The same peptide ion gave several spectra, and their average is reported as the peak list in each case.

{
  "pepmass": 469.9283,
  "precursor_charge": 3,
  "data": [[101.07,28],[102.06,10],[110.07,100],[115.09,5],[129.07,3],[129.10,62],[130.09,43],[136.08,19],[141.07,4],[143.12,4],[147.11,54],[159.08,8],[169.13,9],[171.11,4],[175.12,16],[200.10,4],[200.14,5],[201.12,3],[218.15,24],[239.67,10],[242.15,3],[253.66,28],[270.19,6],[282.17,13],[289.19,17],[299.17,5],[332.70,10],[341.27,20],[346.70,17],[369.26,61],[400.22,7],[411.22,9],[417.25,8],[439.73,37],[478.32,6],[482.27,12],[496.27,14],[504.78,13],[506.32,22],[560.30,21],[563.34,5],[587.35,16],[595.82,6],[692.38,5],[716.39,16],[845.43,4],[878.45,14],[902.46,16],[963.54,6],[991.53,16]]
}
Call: RLVHGEEGLQAAK (prob. 99%)
Modifications: none
Elemental formula: C60H102N20O19
Theoretical neutral mass: 1406.7630 Da
Matched intensity: 87%
Bonds covered: 11 of 12
From protein: Tyrosine--tRNA ligase (tyrS, P0AGJ9)
Position in protein: 309-321
Protein's organism: Escherichia coli
Order not fixed by the main ion series: R1-L2
Explained peaks: 101.07 is imm(Q), 102.06 is imm(E), 110.07 is imm(H), 129.10 is y1-H2O, 130.09 is y1-NH3, 143.12 is internal-GL-CO, 147.11 is y1, 171.11 is internal-GL, 200.10 is internal-QA, 200.14 is y2-H2O, 201.12 is y2-NH3, 218.15 is y2, 242.15 is internal-LQ, 253.66 is b4++, 270.19 is b2, 282.17 is b5++, 289.19 is y3, 299.17 is internal-GLQ, 341.27 is a3, 346.70 is b6++, 369.26 is b3, 400.22 is y4-NH3, 411.22 is b7++, 417.25 is y4, 439.73 is b8++, 478.32 is a4, 496.27 is b9++, 506.32 is b4, 560.30 is b10++, 563.34 is b5, 587.35 is y6, 595.82 is b11++, 692.38 is b6, 716.39 is y7, 845.43 is y8, 878.45 is b8, 902.46 is y9, 963.54 is a9, 991.53 is b9

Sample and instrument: The sample comes from Escherichia coli. Method used for fragmentation: HCD.